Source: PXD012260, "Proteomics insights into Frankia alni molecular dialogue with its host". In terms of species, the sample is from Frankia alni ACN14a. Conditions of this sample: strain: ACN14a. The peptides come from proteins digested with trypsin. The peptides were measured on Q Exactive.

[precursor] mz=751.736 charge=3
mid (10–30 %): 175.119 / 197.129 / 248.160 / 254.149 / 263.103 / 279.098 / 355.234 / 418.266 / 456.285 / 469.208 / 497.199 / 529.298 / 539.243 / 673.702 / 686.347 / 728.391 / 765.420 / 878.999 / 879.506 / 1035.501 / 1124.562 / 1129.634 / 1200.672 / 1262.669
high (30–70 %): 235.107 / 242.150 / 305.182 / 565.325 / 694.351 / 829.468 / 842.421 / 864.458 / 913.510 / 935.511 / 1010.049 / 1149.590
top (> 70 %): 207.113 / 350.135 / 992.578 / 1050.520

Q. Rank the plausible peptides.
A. AYDFVKETVAHGGTVLFIGTK
P(correct): 99%

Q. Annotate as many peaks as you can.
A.
mz,ion
207.113,a2
235.107,b2
248.160,y2
263.103,int. DF
279.098,int. YD
305.182,y3
350.135,b3
418.266,y4
469.208,a4
497.199,b4
673.702,y19^3
765.420,y15^2
829.468,y16^2
878.999,y17^2
879.506,y17^2 isotope
992.578,y10
1010.049,y19^2
1124.562,b10
1129.634,y11
1200.672,y12
Probable second peptide in the scan: AAVLVDAGIGYGELR, 2+, precursor 752.42. Ions: y1 175.119, b3 242.150, b4 355.234, y6 694.351, y8 864.458, y10 1050.520, y11 1149.590, y12 1262.669